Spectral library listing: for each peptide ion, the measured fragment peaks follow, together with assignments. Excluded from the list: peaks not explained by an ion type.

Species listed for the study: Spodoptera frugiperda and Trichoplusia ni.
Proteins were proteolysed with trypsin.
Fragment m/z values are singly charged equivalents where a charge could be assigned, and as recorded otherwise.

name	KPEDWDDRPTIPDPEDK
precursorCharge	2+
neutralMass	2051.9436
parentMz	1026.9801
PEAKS
129.102  3 [y1-H2O]
226.155  3 [b2]
227.102  3 [int(PE)]
262.140  17 [y2]
337.187  5 [b3-H2O]
342.130  14 [int(PED)]
452.214  3 [b4-H2O]
470.225  14 [b4]
488.236  78 [y4]
700.314  24 [y6]
771.330  7 [b6]
795.399  5 [y7-H2O]
886.362  6 [b7]
914.393  6 [y15++]
945.427  2 [b16-NH3++]
1011.491  2 [y9]
1042.460  2 [b8]
1167.595  12 [y10]
1282.631  10 [y11]
1325.656  17 [a11]
1353.637  16 [b11]
1397.659  2 [y12]
1547.714  13 [b13-H2O]
1565.725  78 [b13]
1583.728  8 [y13]
1698.755  2 [y14]
1827.815  2 [y15]
1906.843  20 [b16]
1924.859  31 [y16]
2052.952  100 [parent]
Conf.: secure

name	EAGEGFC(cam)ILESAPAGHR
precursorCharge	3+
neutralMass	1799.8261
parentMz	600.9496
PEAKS
120.081  9 [imm. F]
133.043  4 [imm. C(cam)]
173.092  13 [a2]
175.119  16 [y1]
183.077  15 [b2-H2O]
187.071  20 [int(GE)]
201.086  4 [b2]
243.134  5 [int(LE)]
244.092  14 [int(GEG)]
246.127  12 [int(C(cam)I-CO)]
269.148  18 [y5++]
274.121  10 [int(C(cam)I)]
369.199  5 [y3]
387.204  4 [int(C(cam)IL)]
426.165  3 [b5-H2O]
440.239  4 [y4]
537.290  100 [y5]
608.328  16 [y6]
695.353  75 [y7]
806.388  13 [y8-H2O]
824.398  57 [y8]
864.365  5 [b8]
937.487  63 [y9]
1050.574  14 [y10]
1414.686  7 [y13]
Conf.: secure

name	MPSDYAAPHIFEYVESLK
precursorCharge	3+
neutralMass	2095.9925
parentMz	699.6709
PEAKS
129.102  8 [y1-H2O]
130.086  9 [y1-NH3]
136.076  21 [imm. Y]
147.113  22 [y1]
157.097  7 [int(PS-CO)]
185.092  7 [int(PS)]
201.106  14 [a2]
235.119  9 [int(PH)]
251.150  6 [int(HI)]
300.119  20 [int(PSD)]
347.230  22 [y3]
366.131  6 [int(SDY)]
437.168  9 [int(SDYA)]
476.274  17 [y4]
485.707  8 [b9++]
534.224  8 [int(PSDYA)]
605.257  16 [int(PSDYAA)]
632.832  9 [y10++]
736.297  6 [b7]
738.407  16 [y6]
867.450  15 [y7]
1014.511  100 [y8]
1127.598  52 [y9]
1361.706  58 [y11]
1432.727  7 [y12]
1666.869  16 [y14]
1868.920  86 [y16]
1965.965  97 [y17]
Conf.: secure

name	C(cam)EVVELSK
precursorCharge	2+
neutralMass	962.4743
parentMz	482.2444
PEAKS
129.102  100 [y1-H2O]
130.086  27 [y1-NH3]
133.043  31 [a1]
147.113  72 [y1]
234.145  43 [y2]
262.087  36 [a2]
290.079  34 [b2]
347.231  22 [y3]
371.136  27 [b3-H2O]
389.149  31 [b3]
575.342  40 [y5]
674.416  35 [y6]
Conf.: probable